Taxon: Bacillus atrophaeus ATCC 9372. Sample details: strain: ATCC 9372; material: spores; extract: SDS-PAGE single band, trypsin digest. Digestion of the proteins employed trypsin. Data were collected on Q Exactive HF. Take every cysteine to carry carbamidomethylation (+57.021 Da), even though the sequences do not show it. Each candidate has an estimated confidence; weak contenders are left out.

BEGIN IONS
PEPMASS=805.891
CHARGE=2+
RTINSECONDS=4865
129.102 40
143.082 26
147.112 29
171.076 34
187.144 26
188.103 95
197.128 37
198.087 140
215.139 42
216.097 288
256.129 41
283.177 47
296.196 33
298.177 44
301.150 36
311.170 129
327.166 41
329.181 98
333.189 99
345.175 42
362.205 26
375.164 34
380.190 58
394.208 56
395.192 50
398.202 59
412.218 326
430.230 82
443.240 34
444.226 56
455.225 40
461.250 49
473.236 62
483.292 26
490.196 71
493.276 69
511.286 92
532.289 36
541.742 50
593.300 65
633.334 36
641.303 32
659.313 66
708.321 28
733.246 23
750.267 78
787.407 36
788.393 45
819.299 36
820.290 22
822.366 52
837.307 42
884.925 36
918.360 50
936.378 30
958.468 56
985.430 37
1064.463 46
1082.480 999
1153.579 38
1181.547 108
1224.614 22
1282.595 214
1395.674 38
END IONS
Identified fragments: 129.10: y1-H2O | 147.11: y1 | 187.14: int. TI-CO | 188.10: a2 | 197.13: int. VP | 198.09: b2-H2O | 215.14: int. TI | 216.10: b2 | 298.18: int. TVP | 311.17: b3-H2O | 329.18: b3 | 375.16: int. PYN | 412.22: b4-H2O | 430.23: b4 | 490.20: int. PYND | 511.29: b5-H2O | 541.74: y9++ | 593.30: y5 | 708.32: y6 | 822.37: y7 | 985.43: y8 | 1064.46: y9-H2O | 1082.48: y9 | 1181.55: y10 | 1282.60: y11 | 1395.67: y12
Top hit: NTITVPYNDMESVK, 99%
Modifications: none | Elemental formula: C69H111N17O25S | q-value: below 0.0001 | Protein: Glutamate-1-semialdehyde 2,1-aminomutase (hemL, A0ABM5LZJ0) | Taxon: Bacillus atrophaeus | Measured neutral mass: 1609.767 Da